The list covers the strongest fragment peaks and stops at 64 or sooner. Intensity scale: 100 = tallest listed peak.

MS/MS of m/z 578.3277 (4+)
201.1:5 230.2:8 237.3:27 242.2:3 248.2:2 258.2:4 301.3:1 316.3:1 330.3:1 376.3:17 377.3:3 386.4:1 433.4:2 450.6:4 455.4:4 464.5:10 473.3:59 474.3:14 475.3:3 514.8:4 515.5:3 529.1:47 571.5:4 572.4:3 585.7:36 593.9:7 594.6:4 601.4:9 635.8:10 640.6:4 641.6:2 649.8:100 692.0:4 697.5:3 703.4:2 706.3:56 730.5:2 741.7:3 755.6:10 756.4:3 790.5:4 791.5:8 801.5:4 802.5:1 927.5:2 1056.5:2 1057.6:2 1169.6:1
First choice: [TMT6plex]-LGTAMSHEIQLVAEGAPK[TMT6plex]
Assignment confidence: high
Mods: a TMT 6/10/11-plex tag on the N-terminus and a TMT 6/10/11-plex tag on K18 | Elemental formula: C96[13C]8H174N24[15N]2O30S | Precursor mass error: -0.1 ppm | Bond coverage: 13 of 17 | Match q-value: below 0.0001 | Observed mass: 2309.282 Da | Order not shown by the fragments: L1-A4, G15-A16
Peak assignments: 237.3 [y2 2+], 376.3 [y1], 377.3 [y1 iso1], 464.5 [b7 2+], 473.3 [y2], 474.3 [y2 iso1], 529.1 [b8 2+], 571.5 [y9 2+], 572.4 [b4], 585.7 [b9 2+], 601.4 [y4], 649.8 [b10 2+], 703.4 [b5], 706.3 [b11 2+], 730.5 [y5], 755.6 [b12 2+], 790.5 [b6], 801.5 [y6], 802.5 [y6 iso1], 927.5 [b7], 1056.5 [b8], 1057.6 [b8 iso1], 1169.6 [b9]

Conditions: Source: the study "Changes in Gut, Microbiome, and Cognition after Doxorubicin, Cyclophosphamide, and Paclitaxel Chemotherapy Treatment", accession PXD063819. The sample was taken from Mus musculus. The proteins had been digested by trypsin. The data come from Orbitrap Eclipse. The fragment scans are low resolution (about ±0.5 m/z).